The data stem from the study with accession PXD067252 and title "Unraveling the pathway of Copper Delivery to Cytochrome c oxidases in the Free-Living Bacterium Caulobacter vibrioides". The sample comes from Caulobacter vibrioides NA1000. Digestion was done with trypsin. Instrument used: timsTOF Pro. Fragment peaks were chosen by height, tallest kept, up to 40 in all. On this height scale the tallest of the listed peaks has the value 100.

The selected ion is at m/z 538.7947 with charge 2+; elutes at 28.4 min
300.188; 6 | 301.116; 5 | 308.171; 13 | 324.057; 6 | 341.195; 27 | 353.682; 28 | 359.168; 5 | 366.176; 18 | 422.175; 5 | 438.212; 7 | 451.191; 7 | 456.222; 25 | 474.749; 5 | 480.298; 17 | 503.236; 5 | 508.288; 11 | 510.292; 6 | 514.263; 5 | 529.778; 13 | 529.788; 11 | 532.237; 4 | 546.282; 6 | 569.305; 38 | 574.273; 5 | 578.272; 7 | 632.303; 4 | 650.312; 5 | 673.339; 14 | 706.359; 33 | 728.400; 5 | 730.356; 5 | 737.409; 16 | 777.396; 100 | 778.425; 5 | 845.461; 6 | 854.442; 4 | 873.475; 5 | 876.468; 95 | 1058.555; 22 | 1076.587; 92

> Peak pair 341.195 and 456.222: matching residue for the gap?
The match is aspartate (D): gap 115.027, residue mass 115.027.

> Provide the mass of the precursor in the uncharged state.
Computed: 1075.575 Da. Method: (m/z − 1.00728) × 2.

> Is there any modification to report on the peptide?
No modifications to list.

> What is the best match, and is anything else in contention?
SIVAHIDHGK
Certainty: 99%
Also possible: none found

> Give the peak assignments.
777.396 → y_7
876.468 → y_8
1076.587 → prec
569.305 → y_5
706.359 → y_6
353.682 → y_6^2
341.195 → y_3
456.222 → y_4
366.176 → int(HID)
308.171 → int(VAH)
529.788 → prec-18^2
508.288 → b_5
438.212 → y_4-18
300.188 → b_3
503.236 → int(HIDH)

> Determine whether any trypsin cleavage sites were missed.
The peptide contains none.